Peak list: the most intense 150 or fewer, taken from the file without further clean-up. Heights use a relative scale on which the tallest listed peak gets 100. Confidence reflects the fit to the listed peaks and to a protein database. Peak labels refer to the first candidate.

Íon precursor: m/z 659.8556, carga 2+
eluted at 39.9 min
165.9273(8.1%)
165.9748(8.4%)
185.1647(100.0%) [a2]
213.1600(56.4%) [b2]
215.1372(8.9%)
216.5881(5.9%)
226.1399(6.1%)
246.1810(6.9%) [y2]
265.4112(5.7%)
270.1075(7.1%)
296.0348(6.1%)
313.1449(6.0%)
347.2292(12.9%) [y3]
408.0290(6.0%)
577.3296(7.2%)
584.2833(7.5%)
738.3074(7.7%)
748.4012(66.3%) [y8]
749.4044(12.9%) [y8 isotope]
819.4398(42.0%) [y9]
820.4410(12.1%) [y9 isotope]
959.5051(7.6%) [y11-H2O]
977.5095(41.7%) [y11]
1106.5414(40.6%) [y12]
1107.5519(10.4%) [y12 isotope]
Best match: VLEGTAGGGMVTVK 0.99
Modifications: none; Formula: C56H99N15O19S; Calculated monoisotopic mass: 1317.6962 Da; Share of listed intensity explained: 82%; Cleavages seen: 6 of 13; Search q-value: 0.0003; From protein: Nucleoid-associated protein BKP66_19455 (BKP66_19455, A0A9Q3LLM4); Species: Bacillus amyloliquefaciens; Order not shown by the fragments: V1-L2, G4-T5, G7-V11, V13-K14

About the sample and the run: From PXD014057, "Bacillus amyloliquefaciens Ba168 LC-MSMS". The sample was taken from Bacillus amyloliquefaciens. Culture supernatant proteins precipitated with ammonium sulfate, FASP digestion with trypsin, C18 desalting; nanoLC-MS/MS on C18 (60 min gradient) with Q Exactive, positive mode, data-dependent top10 HCD. Conditions of this sample: strain: Ba168 (CGMCC 6462); material: culture supernatant proteins; medium: inorganic nitrogen medium (glucose, ammonium sulfate); time: 72 h; extract: ammonium sulfate precipitate, tryptic digest. Proteolytic enzyme: trypsin. Acquired on Q Exactive.